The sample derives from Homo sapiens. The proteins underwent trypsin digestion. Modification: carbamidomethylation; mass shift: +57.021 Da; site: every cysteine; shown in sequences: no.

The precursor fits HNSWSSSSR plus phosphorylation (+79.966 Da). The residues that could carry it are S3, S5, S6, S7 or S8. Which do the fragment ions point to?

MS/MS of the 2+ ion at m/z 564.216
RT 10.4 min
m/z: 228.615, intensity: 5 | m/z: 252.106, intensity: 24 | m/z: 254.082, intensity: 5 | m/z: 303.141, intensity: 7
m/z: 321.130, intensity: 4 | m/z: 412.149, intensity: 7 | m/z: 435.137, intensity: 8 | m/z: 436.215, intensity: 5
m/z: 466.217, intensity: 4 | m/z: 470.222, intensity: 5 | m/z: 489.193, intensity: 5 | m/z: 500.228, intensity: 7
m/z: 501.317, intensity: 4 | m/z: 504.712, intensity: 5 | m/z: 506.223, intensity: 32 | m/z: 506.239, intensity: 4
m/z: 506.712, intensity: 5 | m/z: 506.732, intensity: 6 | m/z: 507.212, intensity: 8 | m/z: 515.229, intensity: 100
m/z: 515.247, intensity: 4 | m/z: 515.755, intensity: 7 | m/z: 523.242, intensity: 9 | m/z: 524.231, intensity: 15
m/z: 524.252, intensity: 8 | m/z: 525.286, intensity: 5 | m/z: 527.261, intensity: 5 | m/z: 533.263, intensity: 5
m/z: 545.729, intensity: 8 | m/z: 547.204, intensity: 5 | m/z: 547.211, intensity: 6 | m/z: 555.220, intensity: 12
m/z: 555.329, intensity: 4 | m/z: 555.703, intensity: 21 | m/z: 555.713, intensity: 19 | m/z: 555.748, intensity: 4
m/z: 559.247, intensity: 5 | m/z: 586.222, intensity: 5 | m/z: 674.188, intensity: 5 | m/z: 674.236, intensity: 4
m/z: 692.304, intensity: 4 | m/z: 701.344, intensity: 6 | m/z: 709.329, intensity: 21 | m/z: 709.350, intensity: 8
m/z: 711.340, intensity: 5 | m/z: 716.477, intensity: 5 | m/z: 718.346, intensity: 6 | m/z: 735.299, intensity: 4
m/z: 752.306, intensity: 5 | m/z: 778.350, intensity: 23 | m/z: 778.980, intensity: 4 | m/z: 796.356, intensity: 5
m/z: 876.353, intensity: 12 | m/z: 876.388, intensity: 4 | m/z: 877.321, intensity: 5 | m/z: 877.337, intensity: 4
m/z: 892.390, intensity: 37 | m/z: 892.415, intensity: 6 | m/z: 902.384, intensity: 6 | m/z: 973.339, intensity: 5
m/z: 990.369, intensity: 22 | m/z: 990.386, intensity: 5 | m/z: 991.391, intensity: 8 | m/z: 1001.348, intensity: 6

y5 at 523.242 and y6 at 709.329 can be matched with the modification on S3, but not with it on S5. The ion evidence from y4 at 436.215, y5 at 523.242 and y6 at 709.329 matches a modified S3 and not a modification on S6. S3, not S7, is consistent with y4 at 436.215, y5 at 523.242 and y6 at 709.329. The modified site is S3, giving HNS(ph)WSSSSR.

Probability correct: 99%
Ion assignments: 436.215: y4, 523.242: y5 +S, 709.329: y6 +W, 990.369: y8 +NS(ph), 252.106: b2 +HN, 506.223: y5-NH3, 692.304: y6-NH3, 778.350: y7-H3PO4, 892.390: y8-H3PO4, 973.339: y8-NH3, 321.130: b3-H3PO4, 507.212: b4-H3PO4, 515.229: prec-H3PO4++, 555.220: prec-H2O++, 555.703: prec-NH3++